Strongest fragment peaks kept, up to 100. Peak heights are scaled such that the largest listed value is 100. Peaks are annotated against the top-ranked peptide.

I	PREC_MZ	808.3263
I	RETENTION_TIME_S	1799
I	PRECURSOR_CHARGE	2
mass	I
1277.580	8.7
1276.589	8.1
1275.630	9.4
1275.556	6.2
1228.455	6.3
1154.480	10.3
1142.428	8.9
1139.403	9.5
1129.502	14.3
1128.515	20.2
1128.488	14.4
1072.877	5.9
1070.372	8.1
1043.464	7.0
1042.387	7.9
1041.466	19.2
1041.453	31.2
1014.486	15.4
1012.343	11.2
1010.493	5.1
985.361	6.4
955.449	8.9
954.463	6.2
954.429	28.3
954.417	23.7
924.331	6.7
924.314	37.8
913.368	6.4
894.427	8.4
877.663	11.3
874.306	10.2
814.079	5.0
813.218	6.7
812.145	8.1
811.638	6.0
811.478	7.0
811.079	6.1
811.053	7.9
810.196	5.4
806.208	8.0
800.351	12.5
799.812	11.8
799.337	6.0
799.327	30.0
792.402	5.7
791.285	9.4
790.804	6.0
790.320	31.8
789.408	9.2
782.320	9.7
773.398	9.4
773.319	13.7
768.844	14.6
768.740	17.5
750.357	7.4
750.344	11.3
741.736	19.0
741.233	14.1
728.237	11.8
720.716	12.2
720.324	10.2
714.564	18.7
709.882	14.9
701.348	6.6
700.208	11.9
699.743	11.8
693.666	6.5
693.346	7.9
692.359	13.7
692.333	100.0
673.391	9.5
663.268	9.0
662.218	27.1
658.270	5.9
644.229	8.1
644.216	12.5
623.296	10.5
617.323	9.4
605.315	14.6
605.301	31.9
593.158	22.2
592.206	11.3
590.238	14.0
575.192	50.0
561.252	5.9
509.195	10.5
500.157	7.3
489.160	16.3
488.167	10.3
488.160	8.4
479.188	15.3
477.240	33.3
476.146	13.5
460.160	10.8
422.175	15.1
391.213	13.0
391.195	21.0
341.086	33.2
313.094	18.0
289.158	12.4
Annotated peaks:
  289.16 y2 +NR
  477.24 y4 +ST
  605.30 y6 +GA
  692.33 y7 +S
  954.43 y9 +FD
  1041.47 y10 +S
  1128.49 y11 +S
  1275.56 y12 +F
  341.09 b2 +PY[+79.9663]
  488.16 b3 +F
  575.19 b4 +S
  662.22 b5 +S
  924.31 b7 +FD
  1139.40 b10 +SGA
  790.32 y8-NH3
  644.22 b5-H2O
  791.29 b6-H2O
  313.09 a2
  460.16 a3
  799.33 prec-H2O++
  799.81 prec-NH3++
Best candidate: PY[+79.9663]FSSFDSGASTNR, confident, 99%
PTMs: phosphorylation on Y2 | Elemental formula: C67H95N18O27P | Calculated mass: 1614.6352 Da | Precursor mass error: +1.8 ppm | Matched intensity: 39% | Backbone bonds with an ion: 8 of 13 | From protein: Nucleoporin NUP42 (NUP42, O15504) | Position in protein: 78-91 | Species: Homo sapiens | Measured neutral mass: 1614.638 Da

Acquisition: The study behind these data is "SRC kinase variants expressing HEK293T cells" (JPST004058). The biological source of the sample is Homo sapiens. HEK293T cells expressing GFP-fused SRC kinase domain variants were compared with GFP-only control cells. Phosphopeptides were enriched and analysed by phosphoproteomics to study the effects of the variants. Proteolytic enzyme: trypsin.